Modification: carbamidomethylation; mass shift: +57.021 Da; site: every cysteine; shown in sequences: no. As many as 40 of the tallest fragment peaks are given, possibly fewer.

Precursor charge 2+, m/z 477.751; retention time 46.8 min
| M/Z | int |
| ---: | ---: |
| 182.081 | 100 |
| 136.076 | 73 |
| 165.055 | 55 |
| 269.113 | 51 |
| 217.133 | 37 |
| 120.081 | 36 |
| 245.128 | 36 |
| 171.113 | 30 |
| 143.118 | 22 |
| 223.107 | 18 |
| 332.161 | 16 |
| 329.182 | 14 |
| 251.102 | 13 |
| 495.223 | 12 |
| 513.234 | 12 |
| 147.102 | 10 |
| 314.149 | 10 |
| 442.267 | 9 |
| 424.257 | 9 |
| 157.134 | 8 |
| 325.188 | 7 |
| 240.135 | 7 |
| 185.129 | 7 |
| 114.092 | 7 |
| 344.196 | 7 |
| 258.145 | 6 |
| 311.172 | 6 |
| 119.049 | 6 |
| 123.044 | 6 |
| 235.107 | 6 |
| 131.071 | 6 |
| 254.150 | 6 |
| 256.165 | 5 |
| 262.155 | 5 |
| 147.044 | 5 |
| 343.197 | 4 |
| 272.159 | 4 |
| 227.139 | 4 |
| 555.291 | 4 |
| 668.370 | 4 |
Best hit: VAIGTPFSY
Match confidence: very high, 99%
Mods: none
Chemical formula: C46H67N9O13
Monoisotopic mass: 953.4858 Da
Intensity explained: 74%
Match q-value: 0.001
Neutral mass: 953.487 Da
Specificity: one end was not made by the enzyme
What each peak is: immonium F 120.081 | immonium Y 136.076 | a(2) 143.118 | int(AI-CO) 157.134 | b(2) 171.113 | y(1) 182.081 | int(AI) 185.129 | int(PF-CO) 217.133 | int(FS) 235.107 | int(PF) 245.128 | y(2)-H2O 251.102 | int(IGT-H2O) 254.150 | y(2) 269.113 | int(IGT) 272.159 | int(PFS-H2O) 314.149 | int(PFS) 332.161 | int(AIGT) 343.197 | b(5)-H2O 424.257 | b(5) 442.267 | y(4)-H2O 495.223 | y(4) 513.234 | b(7)-H2O 668.370

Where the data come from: Protease for the digest: trypsin. Spectra were acquired by HCD fragmentation; the instrument was Q Exactive HF.